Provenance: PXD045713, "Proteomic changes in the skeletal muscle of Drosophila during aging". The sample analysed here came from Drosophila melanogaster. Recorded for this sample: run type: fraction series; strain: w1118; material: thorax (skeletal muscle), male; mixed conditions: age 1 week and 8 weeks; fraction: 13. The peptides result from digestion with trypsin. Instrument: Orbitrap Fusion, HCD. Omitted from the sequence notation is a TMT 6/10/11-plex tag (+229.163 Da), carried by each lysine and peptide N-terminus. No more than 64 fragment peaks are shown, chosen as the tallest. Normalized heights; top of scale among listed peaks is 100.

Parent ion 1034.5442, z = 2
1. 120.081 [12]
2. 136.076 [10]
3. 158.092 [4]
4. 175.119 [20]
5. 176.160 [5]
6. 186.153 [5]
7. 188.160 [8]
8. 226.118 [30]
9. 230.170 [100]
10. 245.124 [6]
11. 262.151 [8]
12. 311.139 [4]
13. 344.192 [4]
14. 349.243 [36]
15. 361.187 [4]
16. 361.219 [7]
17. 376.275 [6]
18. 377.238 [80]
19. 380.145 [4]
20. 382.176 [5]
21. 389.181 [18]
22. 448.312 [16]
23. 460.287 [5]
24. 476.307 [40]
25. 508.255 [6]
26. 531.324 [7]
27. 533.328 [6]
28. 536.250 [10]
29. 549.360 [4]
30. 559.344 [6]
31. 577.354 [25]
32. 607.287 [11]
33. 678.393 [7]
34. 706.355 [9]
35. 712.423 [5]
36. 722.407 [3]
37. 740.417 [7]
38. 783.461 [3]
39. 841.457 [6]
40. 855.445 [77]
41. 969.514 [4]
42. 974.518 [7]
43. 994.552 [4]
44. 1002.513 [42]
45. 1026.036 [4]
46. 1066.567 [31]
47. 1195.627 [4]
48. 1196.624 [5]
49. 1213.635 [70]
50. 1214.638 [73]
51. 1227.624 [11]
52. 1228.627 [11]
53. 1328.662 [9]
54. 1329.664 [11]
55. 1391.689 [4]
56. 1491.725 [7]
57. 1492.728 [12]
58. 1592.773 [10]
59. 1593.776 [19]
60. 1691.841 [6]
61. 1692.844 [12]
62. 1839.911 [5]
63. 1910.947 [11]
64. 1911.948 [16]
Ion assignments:
120.081,imm. F
136.076,imm. Y
158.092,y1-NH3
175.119,y1
226.118,internal PQ
230.170,intact tag
245.124,y2-NH3
262.151,y2
311.139,internal YF
344.192,y3-NH3
349.243,a1
361.219,y3
377.238,b1
380.145,internal TYD
382.176,internal YFA
389.181,internal PQY
448.312,a2
460.287,y4
476.307,b2
531.324,y5
536.250,internal FPQY
549.360,a3
559.344,b3-H2O
577.354,b3
607.287,internal PQYFA
678.393,y6
706.355,internal PQYFAV
712.423,a4
722.407,b4-H2O
740.417,b4
841.457,y7
855.445,b5
969.514,y8
974.518,a6
1002.513,b6
1026.036,parent-NH3^2+
1066.567,y9
1195.627,y10-H2O
1196.624,y10-H2O M+1
1213.635,y10
1214.638,y10 M+1
1227.624,b8
1228.627,b8 M+1
1328.662,y11
1329.664,y11 M+1
1491.725,y12
1492.728,y12 M+1
1592.773,y13
1593.776,y13 M+1
1691.841,y14
1692.844,y14 M+1
Call: FVTYDFPQYFAVVSR, firm
Mods: only the fixed ones | Calculated monoisotopic mass: 2067.0669 Da | Cleavages seen: 14 of 14 | Source protein: Ankyrin 2, isoform U (Ank2, M9MRX4) | Residues: 1071-1085